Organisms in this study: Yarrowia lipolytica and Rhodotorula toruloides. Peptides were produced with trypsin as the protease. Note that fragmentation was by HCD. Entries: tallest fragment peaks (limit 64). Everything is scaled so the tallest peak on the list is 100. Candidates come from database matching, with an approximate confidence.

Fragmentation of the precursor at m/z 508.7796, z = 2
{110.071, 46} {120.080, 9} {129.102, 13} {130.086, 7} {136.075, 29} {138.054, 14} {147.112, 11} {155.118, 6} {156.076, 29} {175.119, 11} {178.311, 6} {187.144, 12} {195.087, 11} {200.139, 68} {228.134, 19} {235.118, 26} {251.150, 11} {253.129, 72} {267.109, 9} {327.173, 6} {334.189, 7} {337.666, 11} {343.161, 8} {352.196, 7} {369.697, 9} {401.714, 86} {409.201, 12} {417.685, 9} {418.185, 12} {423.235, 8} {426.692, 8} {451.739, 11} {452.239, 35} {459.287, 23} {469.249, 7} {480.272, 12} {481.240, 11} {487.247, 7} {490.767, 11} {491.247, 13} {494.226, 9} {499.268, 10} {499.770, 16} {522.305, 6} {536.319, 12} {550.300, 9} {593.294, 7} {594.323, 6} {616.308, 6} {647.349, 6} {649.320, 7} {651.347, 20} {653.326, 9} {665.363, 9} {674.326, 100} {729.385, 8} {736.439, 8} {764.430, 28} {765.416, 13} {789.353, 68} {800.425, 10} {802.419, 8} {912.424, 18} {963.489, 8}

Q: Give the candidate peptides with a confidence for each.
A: LTHELGIPH
Confidence: firm, 99%
Lower-ranked matches: none close

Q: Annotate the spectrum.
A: 156.076 -> y1, 253.129 -> y2, 423.235 -> y4, 536.319 -> y5, 665.363 -> y6, 802.419 -> y7, 401.714 -> y7^2, 452.239 -> y8^2, 352.196 -> b3, 481.240 -> b4, 594.323 -> b5, 651.347 -> b6, 764.430 -> b7, 235.118 -> y2-H2O, 647.349 -> y6-H2O, 334.189 -> b3-H2O, 187.144 -> a2, 736.439 -> a7, 499.770 -> prec-H2O^2, 110.071 -> immonium H